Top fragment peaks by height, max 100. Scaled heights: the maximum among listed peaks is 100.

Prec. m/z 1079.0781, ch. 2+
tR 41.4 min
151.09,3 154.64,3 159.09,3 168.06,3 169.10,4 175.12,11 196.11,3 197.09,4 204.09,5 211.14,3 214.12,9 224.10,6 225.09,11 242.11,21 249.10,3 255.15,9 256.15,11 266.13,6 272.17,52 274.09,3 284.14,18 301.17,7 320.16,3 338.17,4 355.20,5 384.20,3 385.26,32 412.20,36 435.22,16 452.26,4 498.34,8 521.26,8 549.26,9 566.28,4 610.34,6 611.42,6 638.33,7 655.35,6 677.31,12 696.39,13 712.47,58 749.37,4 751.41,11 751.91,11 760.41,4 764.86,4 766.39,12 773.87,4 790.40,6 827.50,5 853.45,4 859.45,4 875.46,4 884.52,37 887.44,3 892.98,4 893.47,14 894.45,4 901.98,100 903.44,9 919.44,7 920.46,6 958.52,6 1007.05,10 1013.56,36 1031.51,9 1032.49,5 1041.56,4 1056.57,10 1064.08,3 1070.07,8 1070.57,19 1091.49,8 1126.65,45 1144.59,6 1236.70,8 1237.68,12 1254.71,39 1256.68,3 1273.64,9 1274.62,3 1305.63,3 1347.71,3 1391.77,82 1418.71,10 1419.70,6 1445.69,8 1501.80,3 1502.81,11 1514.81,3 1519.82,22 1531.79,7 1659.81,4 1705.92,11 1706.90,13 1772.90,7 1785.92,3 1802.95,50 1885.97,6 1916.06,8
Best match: [+57.0215]-SPLPWQHQLEGDTLIIPR, 0.35
Interpreted peaks: 159.09 immonium W; 175.12 y1; 211.14 internal-PL; 214.12 a2; 224.10 b2-18; 242.11 b2; 255.15 y2-17; 256.15 internal-PW-28; 266.13 internal-QH; 272.17 y2; 284.14 internal-PW; 355.20 b3; 385.26 y3; 412.20 internal-PWQ; 452.26 b4; 498.34 y4; 549.26 internal-PWQH; 611.42 y5; 638.33 b5; 677.31 internal-PWQHQ; 696.39 y12^2; 712.47 y6; 749.37 b6-17; 751.41 y13-18^2; 751.91 y13-17^2; 760.41 y13^2; 764.86 b13-18^2; 766.39 b6; 773.87 b13^2; 790.40 internal-PWQHQL; 827.50 y7; 853.45 y14^2; 875.46 a7; 884.52 y8; 892.98 y15-18^2; 893.47 y15-17^2; 901.98 y15^2; 903.44 b7; 958.52 y16^2; 1007.05 y17^2; 1013.56 y9; 1031.51 b8; 1070.07 precursor-18^2; 1070.57 precursor-17^2; 1126.65 y10; 1144.59 b9; 1236.70 y11-18; 1237.68 y11-17; 1254.71 y11; 1273.64 b10; 1391.77 y12; 1445.69 b12; 1501.80 y13-18; 1502.81 y13-17; 1519.82 y13; 1659.81 b14; 1705.92 y14; 1772.90 b15; 1785.92 y15-17; 1802.95 y15; 1885.97 b16; 1916.06 y16

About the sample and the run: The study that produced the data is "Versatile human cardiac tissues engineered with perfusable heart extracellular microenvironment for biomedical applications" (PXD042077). Biological source: Sus scrofa domesticus. Decellularized porcine heart extracellular matrix (HEM) hydrogel, used as a scaffold for engineered human cardiac tissues, was profiled by bottom-up proteomics. The design tests reproducibility across production batches from one donor (A#1–A#3) and across different donor hearts (A, B, C). The peptides result from digestion with trypsin. Run on Q Exactive HF, fragmented with HCD.